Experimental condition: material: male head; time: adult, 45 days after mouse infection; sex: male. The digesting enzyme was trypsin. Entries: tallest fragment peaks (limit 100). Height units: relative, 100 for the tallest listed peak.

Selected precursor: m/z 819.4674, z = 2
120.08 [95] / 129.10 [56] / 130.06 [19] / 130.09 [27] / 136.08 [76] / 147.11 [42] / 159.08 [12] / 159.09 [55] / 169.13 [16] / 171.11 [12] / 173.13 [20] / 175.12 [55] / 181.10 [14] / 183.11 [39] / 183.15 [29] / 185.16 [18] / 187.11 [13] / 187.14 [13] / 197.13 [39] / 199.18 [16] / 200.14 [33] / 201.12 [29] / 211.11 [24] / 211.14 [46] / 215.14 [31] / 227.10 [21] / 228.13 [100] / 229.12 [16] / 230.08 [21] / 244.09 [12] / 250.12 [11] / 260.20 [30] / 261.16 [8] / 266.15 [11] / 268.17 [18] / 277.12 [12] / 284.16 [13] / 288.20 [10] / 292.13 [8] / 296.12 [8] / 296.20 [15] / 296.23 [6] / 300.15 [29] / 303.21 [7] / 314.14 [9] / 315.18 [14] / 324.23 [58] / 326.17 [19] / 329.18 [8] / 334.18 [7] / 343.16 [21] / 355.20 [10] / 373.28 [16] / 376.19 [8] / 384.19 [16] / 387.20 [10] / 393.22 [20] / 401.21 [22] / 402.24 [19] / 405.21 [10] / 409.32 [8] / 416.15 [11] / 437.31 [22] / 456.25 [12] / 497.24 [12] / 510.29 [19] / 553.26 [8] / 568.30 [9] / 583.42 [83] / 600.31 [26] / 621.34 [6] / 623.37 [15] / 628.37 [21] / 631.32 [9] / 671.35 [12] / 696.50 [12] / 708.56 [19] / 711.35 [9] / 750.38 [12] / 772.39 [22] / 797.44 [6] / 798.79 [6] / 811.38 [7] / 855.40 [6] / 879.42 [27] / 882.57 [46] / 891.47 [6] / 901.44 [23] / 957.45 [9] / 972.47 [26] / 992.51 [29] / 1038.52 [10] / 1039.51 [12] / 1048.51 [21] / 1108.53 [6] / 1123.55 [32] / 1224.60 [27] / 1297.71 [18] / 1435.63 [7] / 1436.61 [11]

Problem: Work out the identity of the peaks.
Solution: 147.11 [y(1) +K] | 260.20 [y(2) +I] | 373.28 [y(3) +I] | 583.42 [y(5) +PL] | 696.50 [y(6) +L] | 882.57 [y(8) +GE] | 1297.71 [y(11) +DNW] | 228.13 [b(2) +LN] | 456.25 [b(4) +ID] | 129.10 [y(1)-H2O] | 130.09 [y(1)-NH3] | 211.11 [b(2)-NH3] | 553.26 [b(5)-NH3] | 200.14 [a(2)] | 300.15 [internal GEL] | 324.23 [internal LPL] | 343.16 [internal NID] | 416.15 [internal DNW] | 437.31 [internal LPLI] | 159.09 [imm(W)]

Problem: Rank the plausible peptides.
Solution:
  LNIDNWGELPLIIK | firm

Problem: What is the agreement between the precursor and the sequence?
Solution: We calculate m/z 819.4667, so the error is +0.9 ppm.